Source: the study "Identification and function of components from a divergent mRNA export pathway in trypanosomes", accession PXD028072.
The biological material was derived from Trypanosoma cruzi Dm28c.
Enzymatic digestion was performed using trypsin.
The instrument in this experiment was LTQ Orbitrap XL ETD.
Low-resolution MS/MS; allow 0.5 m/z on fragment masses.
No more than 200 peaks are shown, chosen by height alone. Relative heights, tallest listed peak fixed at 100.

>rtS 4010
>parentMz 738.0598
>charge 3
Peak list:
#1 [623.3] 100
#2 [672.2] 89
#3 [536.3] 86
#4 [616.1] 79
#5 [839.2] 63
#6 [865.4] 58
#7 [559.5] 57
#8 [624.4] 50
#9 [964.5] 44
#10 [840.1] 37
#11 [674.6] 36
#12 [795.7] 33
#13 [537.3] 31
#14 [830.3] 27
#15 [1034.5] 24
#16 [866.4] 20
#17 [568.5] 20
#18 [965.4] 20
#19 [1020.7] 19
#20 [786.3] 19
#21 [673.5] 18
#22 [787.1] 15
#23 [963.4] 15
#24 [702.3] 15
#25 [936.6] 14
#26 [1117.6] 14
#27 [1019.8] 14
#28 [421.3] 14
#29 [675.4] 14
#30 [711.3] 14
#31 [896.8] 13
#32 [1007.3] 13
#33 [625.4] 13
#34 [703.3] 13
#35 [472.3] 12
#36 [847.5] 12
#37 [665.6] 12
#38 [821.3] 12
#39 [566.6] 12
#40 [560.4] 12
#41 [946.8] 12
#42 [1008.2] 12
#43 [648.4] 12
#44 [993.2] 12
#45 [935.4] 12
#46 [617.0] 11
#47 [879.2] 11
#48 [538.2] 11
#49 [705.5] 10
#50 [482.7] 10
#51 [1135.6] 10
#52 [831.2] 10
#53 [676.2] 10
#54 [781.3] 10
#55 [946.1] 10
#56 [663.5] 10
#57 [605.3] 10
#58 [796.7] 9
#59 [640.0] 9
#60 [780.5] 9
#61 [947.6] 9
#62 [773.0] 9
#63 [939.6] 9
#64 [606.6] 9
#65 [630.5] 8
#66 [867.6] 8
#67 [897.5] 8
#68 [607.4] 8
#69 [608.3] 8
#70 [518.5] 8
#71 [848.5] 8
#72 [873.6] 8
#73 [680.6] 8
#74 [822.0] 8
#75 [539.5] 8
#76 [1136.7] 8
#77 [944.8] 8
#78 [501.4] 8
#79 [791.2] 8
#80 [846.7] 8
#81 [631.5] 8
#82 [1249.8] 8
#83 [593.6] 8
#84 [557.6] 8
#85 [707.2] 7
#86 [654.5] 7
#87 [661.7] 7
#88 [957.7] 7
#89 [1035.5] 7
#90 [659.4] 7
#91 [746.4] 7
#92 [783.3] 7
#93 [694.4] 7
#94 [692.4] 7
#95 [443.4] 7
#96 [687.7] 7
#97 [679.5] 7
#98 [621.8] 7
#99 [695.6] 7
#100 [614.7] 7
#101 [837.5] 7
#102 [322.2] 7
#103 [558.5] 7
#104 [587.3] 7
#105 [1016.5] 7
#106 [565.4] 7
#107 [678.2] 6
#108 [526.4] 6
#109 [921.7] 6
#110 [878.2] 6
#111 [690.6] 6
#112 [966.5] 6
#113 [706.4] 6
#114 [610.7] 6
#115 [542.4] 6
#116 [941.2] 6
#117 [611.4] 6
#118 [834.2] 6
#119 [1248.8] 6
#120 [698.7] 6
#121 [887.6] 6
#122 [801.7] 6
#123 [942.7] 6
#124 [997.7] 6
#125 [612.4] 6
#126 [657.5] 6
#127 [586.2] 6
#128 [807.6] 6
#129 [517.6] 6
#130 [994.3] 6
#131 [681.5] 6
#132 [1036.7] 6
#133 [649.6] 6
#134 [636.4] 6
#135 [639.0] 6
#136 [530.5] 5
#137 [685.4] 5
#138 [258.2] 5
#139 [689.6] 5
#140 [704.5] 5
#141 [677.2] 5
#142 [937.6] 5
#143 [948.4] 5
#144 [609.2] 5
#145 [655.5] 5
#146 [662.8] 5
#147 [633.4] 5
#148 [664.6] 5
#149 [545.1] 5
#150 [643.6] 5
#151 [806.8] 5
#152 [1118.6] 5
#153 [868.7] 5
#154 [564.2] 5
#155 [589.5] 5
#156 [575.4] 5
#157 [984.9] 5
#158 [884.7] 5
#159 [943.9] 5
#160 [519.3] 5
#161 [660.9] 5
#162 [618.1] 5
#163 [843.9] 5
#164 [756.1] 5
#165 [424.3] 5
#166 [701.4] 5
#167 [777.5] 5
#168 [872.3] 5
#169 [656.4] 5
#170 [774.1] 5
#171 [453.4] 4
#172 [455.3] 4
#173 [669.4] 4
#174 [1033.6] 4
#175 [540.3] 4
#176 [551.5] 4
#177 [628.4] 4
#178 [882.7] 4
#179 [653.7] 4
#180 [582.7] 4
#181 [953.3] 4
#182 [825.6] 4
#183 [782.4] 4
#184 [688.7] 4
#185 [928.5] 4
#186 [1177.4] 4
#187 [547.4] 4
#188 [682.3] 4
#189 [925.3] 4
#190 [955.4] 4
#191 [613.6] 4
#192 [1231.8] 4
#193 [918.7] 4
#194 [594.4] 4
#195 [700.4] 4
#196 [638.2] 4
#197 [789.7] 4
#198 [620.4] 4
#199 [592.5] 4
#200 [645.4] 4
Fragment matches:
y2: 322.2
y3: 421.3
y4: 536.3
y5: 623.3
y7: 865.4
y8: 964.5
b10: 935.4
b11: 1034.5
b12: 1135.6
b12 2+: 568.5
b13: 1248.8
b14 2+: 674.6
b16 2+: 795.7
b17 2+: 839.2
b18 2+: 896.8
b19 2+: 946.1
b20 2+: 1019.8
y5-H2O: 605.3
b12-H2O: 1117.6
b12-H2O 2+: 559.5
b13-H2O 2+: 616.1
y4 isotope: 537.3
y5 isotope: 624.4
y7 isotope: 866.4
y8 isotope: 965.4
b11 isotope: 1035.5
b12-H2O isotope: 1118.6
b12 isotope: 1136.7
Suggested sequence: TVVADGAHLAVTIVELSDVM(+15.99)R
Probability: 98%
Mods: oxidation on M20
Elemental formula: C95H162N26O32S
Mass error: +0.3 ppm
Matched intensity: 38%
Protein: C2 domain-containing protein (TCDM_11424, V5B4V3)
Location: 755-775